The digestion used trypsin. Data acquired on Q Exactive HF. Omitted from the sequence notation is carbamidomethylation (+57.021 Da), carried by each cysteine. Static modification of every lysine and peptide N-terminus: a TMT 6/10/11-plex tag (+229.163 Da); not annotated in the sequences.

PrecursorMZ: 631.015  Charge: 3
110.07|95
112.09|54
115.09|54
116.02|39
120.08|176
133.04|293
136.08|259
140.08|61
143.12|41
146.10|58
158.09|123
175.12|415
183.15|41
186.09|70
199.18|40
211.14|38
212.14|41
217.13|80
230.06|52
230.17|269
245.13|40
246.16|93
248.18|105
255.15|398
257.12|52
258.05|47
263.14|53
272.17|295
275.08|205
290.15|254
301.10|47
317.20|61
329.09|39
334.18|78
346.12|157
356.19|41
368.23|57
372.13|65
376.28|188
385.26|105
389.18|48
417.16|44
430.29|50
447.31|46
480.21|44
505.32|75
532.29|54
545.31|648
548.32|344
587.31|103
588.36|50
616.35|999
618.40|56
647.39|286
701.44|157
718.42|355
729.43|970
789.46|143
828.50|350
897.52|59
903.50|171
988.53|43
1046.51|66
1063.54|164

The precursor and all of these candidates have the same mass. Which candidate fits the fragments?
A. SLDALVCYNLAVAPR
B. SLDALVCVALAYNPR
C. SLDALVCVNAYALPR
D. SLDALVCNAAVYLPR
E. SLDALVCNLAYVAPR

Candidate D, SLDALVCNAAVYLPR. For the b and y ions, the match counts are 11 for A, 11 for B, 12 for C, 16 for D and 12 for E.

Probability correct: 99%
Fragment matches: imm R-NH3 (112.09) | imm C(cam) (133.04) | imm Y (136.08) | y1-NH3 (158.09) | y1 (175.12) | internal LP-CO (183.15) | internal NA (186.09) | internal LP (211.14) | whole tag (230.17) | y2-NH3 (255.15) | internal NAA (257.12) | internal VY (263.14) | y2 (272.17) | internal CN (275.08) | b1 (317.20) | internal AVY (334.18) | internal CNA (346.12) | internal NAAV (356.19) | y3-NH3 (368.23) | y3 (385.26) | internal CNAA (417.16) | b2 (430.29) | b3 (545.31) | y4 (548.32) | a4 (588.36) | b4 (616.35) | y5 (647.39) | a5 (701.44) | y6 (718.42) | b5 (729.43) | y7 (789.46) | b6 (828.50) | y8 (903.50) | b7 (988.53) | y9-NH3 (1046.51) | y9 (1063.54)